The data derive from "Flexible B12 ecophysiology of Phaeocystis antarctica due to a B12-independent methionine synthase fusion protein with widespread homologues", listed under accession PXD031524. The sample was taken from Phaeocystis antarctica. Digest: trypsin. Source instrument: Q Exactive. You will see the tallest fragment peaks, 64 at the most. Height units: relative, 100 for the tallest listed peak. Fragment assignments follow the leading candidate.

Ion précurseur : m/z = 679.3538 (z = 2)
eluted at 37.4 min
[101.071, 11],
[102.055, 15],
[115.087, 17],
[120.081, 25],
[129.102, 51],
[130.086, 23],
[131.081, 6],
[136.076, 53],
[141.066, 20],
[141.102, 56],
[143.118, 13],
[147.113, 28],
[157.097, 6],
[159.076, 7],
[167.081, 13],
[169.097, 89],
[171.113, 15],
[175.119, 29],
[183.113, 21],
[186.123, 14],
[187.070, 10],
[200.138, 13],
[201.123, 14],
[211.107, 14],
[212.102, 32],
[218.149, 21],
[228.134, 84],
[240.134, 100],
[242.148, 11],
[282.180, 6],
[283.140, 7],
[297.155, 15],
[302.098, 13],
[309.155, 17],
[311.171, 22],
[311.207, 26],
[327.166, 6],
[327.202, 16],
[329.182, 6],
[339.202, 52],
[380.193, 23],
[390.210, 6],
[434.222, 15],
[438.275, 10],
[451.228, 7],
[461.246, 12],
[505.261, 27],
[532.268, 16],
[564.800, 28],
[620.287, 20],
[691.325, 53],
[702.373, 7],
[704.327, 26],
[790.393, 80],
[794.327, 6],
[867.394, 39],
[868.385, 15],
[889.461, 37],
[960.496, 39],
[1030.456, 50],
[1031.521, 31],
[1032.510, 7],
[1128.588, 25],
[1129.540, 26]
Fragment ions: {"240.134": "APA internal", "790.393": "y8+", "691.325": "y7+", "339.202": "PAAV internal", "129.102": "y1-H2O+", "960.496": "y10+", "889.461": "y9+", "212.102": "b3-H2O+", "147.113": "y1+", "564.800": "y12++", "505.261": "y5+", "1128.588": "y12+", "380.193": "b5-H2O+", "130.086": "y1-NH3+", "311.171": "APAA internal", "218.149": "y2+", "620.287": "y6+", "141.066": "b2-H2O+", "309.155": "b4-H2O+", "434.222": "y4+", "102.055": "immonium E", "201.123": "y2-NH3+", "200.138": "y2-H2O+", "242.148": "AAV internal", "451.228": "b6-H2O+", "159.076": "b2+", "131.081": "a2+", "329.182": "y3-H2O+", "327.166": "b4+"}
Rank 1: ASAPAAVVADASEAK
Probability correct: 99%
Molecular formula: C57H96N16O22; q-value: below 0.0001; Source protein: Uncharacterized protein (PANT1444_LOCUS18313, A0A7S0HYR4); Protein positions: 121-135; Residues the ladder does not order: A1-S2, S12-E13
Another precursor seems to contribute: INVYYNEATGGR (2+, m/z 678.83): y1+ 175.119, b2+ 228.134, b3+ 327.202, y4+ 390.210, y5+ 461.246, y7+ 704.327, y8+ 867.394, y9+ 1030.456